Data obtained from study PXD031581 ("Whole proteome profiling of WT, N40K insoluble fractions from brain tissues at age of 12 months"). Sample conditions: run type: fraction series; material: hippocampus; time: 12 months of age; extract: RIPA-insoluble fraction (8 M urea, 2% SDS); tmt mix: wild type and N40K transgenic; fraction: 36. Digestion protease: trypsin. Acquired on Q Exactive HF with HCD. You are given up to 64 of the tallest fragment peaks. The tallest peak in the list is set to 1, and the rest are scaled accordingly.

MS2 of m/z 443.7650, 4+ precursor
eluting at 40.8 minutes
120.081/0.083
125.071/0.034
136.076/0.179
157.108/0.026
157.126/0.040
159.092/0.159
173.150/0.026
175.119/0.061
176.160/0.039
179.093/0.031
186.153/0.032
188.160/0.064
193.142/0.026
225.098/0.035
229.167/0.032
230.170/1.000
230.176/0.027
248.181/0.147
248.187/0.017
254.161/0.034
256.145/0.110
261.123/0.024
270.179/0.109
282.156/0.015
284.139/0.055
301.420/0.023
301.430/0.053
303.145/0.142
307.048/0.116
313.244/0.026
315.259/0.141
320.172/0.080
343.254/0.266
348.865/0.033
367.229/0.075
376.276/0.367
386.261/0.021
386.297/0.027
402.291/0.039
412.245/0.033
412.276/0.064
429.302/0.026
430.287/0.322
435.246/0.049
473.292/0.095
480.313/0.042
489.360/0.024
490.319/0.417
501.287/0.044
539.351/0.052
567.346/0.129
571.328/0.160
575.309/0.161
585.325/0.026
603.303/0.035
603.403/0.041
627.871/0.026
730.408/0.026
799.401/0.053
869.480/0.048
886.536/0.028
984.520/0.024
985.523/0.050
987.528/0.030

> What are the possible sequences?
{"[TMT6plex]-ISHYRPWINK[TMT6plex]": 0.99}

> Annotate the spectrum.
ion	m/z
whole tag	230.170
y2	490.319
y1	376.276
b2	430.287
b1	343.254
imm(Y)	136.076
imm(W)	159.092
a1	315.259
b3	567.346
int PW-CO	256.145
y2-NH3	473.292
int YR	320.172
b2-H2O	412.276
int PW	284.139
a3	539.351
b5-NH3++	435.246
b5-NH3	869.480
y3	603.403
a2	402.291
int YRPW	603.303
int SH	225.098
int RP	254.161
y5	886.536
b7++	585.325
b4	730.408

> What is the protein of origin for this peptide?
Chymase (Cma1, P21844), residues 233 to 242.

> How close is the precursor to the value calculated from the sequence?
+0.6 ppm, based on a calculated m/z of 443.7648.

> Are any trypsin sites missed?
The peptide contains none.

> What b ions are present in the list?
b1, b2, b3, b4 and b7.